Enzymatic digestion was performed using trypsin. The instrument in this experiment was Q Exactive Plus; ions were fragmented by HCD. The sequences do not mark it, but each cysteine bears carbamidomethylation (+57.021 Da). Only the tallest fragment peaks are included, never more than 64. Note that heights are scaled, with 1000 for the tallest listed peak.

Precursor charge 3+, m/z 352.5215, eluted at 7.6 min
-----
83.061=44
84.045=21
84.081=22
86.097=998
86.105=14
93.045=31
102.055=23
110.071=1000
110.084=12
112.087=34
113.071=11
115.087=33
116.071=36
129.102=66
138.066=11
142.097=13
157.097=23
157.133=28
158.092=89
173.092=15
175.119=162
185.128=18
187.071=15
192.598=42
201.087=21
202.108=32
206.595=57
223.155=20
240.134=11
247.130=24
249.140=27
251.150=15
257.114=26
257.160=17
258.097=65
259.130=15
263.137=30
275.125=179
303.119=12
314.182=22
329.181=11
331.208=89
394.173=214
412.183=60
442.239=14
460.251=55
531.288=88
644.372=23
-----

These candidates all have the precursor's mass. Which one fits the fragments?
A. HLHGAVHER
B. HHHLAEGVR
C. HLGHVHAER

Answer: B
Counting the matched b and y ions gives 2 for A, 10 for B and 2 for C.

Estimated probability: 0.99
Identified fragments:
imm E-H2O	84.045
imm L/I	86.097
imm E	102.055
imm H	110.071
imm R-NH3	112.087
GV-CO internal	129.102
b2^2	138.066
GV internal	157.097
LA-CO internal	157.133
y1-NH3	158.092
AE-CO internal	173.092
y1	175.119
LA internal	185.128
EG internal	187.071
AE internal	201.087
b3^2	206.595
HL-CO internal	223.155
a2	247.130
HL internal	251.150
b2-H2O	257.114
y2-NH3	257.160
b4^2	263.137
b2	275.125
y3-NH3	314.182
y3	331.208
b3-H2O	394.173
b3	412.183
y4-H2O	442.239
y4	460.251
y5	531.288
y6	644.372